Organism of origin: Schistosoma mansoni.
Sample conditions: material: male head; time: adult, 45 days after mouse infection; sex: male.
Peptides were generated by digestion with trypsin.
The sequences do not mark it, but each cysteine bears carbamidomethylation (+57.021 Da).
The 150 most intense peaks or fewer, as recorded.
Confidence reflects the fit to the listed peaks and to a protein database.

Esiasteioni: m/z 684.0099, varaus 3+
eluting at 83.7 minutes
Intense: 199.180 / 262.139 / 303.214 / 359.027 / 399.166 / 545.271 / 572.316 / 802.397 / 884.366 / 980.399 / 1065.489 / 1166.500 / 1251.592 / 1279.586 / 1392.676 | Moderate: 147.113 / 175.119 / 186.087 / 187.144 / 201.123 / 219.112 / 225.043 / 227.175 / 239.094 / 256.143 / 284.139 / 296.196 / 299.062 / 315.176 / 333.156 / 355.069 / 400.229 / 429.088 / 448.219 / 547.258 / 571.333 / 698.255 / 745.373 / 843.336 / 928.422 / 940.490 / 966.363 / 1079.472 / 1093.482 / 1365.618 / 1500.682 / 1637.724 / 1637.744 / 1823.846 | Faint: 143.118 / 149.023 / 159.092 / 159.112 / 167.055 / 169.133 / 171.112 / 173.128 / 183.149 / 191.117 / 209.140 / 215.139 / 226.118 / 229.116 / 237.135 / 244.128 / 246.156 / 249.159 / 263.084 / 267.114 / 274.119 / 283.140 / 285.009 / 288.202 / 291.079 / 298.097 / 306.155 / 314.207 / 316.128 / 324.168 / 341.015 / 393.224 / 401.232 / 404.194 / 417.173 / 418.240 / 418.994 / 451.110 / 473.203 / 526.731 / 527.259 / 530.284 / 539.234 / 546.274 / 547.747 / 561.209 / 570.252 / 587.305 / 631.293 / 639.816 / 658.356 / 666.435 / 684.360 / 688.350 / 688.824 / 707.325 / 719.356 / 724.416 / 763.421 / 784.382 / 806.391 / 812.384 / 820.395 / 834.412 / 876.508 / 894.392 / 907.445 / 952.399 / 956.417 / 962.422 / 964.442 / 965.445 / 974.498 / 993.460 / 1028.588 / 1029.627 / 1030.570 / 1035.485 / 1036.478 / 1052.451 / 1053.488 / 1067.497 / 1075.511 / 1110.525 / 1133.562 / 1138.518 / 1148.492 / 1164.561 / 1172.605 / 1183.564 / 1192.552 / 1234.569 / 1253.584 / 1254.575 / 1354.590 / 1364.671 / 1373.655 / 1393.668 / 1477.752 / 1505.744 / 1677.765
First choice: LISVHCERDPANIPWDK
ID confidence: 0.99
Calculated monoisotopic mass: 2049.0102 Da; Explained intensity: 28%; Bond coverage: 11 of 16; Neutral mass: 2049.008 Da; Order taken from the database: C6-D9, P10-A11
Interpreted peaks: y1 147.113 | imm(W) 159.092 | a2 199.180 | b2 227.175 | y2-H2O 244.128 | y2 262.139 | internal PAN 283.140 | b3-H2O 296.196 | internal SVH-H2O 306.155 | b3 314.207 | internal SVH 324.168 | internal PWD 399.166 | y3 448.219 | y4-H2O 527.259 | y4 545.271 | y4 M+1 546.274 | b9-NH3²⁺ 547.258 | internal CERD 561.209 | b11²⁺ 639.816 | y5 658.356 | y8 940.490 | b9 1110.525 | a12 1364.671 | b12 1392.676 | b12 M+1 1393.668 | a13 1477.752 | y12 1500.682 | b13 1505.744 | y13 1637.744 | y15 1823.846